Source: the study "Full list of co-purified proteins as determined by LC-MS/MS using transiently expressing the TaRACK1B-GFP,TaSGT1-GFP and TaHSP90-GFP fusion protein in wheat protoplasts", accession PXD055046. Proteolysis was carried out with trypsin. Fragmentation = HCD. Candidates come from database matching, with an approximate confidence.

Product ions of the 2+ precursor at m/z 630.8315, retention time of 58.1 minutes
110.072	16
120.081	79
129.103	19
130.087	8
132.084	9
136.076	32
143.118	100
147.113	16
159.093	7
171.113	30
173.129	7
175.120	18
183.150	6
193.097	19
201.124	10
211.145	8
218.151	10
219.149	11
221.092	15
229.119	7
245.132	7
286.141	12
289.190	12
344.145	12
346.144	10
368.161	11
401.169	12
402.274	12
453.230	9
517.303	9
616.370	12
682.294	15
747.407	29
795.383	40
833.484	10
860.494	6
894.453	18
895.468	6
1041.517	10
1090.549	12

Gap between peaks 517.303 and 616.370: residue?
That is a gap of 99.067, so it matches valine (V) (residue mass 99.068).

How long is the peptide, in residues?
12 amino acid residues.

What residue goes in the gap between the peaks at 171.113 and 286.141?
Between the peaks lies a gap of 115.028, matching aspartate (D), for which the residue mass is 115.027.

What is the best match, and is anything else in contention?
GIDDIMVDLAAK - 99%

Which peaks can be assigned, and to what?
- 129.10: y1-H2O
- 130.09: y1-NH3
- 143.12: a2
- 147.11: y1
- 171.11: b2
- 201.12: y2-NH3
- 218.15: y2
- 229.12: ID internal
- 245.13: IM internal
- 286.14: b3
- 289.19: y3
- 344.15: IDD internal
- 346.14: MVD internal
- 401.17: b4
- 402.27: y4
- 517.30: y5
- 616.37: y6
- 747.41: y7
- 860.49: y8
- 1090.55: y10
Probable second peptide in the scan: GYFVLNDMFR, charge 2, m/z 631.31; its peaks: y1 175.12, b2 221.09, b3 368.16, y3 453.23, y6 795.38, y7 894.45, y8 1041.52